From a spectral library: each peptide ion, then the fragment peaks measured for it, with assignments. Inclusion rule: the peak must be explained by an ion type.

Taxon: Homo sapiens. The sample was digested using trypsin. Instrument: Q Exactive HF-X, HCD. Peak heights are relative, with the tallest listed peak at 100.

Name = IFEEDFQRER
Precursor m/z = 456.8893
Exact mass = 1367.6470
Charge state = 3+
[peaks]
	(101.071 16%) = imm. Q
	(102.055 9%) = imm. E
	(120.081 72%) = imm. F
	(175.119 32%) = y(1)
	(233.164 28%) = a(2)
	(368.198 28%) = y(5)++
	(425.711 12%) = y(6)++
	(490.227 15%) = y(7)++
	(545.748 12%) = y(8)-H2O++
	(554.753 58%) = y(8)++
	(628.288 100%) = y(9)++
	(717.377 8%) = y(5)-H2O
Probability correct: 99%

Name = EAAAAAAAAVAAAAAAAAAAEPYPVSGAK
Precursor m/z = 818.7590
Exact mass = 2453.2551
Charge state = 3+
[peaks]
	(197.128 17%) = int. PV
	(201.086 38%) = b(2)
	(214.119 31%) = int. AAA
	(254.113 19%) = b(3)-H2O
	(272.123 42%) = b(3)
	(285.157 35%) = int. AAAA
	(315.166 15%) = a(4)
	(325.148 37%) = b(4)-H2O
	(343.161 50%) = b(4)
	(362.205 34%) = y(4)
	(369.179 19%) = int. AAEP
	(396.186 41%) = b(5)-H2O
	(414.198 52%) = b(5)
	(457.242 17%) = a(6)
	(467.225 18%) = b(6)-H2O
	(485.229 45%) = b(6)
	(538.265 23%) = b(7)-H2O
	(556.270 41%) = b(7)
	(558.324 100%) = y(6)
	(627.314 30%) = b(8)
	(698.344 34%) = b(9)
	(797.409 26%) = b(10)
	(929.479 33%) = y(9)-H2O
	(947.485 58%) = y(9)
	(1010.525 20%) = b(13)
	(1018.519 96%) = y(10)
	(1089.558 65%) = y(11)
	(1160.594 54%) = y(12)
	(1231.630 28%) = y(13)
	(1302.667 16%) = y(14)
Probability correct: 99%

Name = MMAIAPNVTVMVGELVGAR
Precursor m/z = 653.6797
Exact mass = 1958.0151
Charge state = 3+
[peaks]
	(157.134 9%) = int. AI-CO
	(173.128 12%) = int. VT-CO
	(175.118 25%) = y(1)
	(183.113 8%) = int. VT-H2O
	(185.128 8%) = int. AI
	(201.122 21%) = int. VT
	(203.121 12%) = int. VM-CO
	(212.102 17%) = int. PN
	(231.115 8%) = int. VM
	(235.093 22%) = a(2)
	(263.087 29%) = b(2)
	(303.174 23%) = y(3)
	(311.171 16%) = int. PNV
	(334.124 18%) = b(3)
	(402.244 16%) = y(4)
	(447.208 9%) = b(4)
	(515.327 16%) = y(5)
	(518.246 13%) = b(5)
	(642.323 7%) = int. PNVTVM
	(644.374 12%) = y(6)
	(701.393 100%) = y(7)
	(729.345 10%) = b(7)
	(800.461 44%) = y(8)
	(931.499 51%) = y(9)
	(1028.524 8%) = b(10)
	(1030.558 19%) = y(10)
	(1131.606 15%) = y(11)
Probability correct: 99%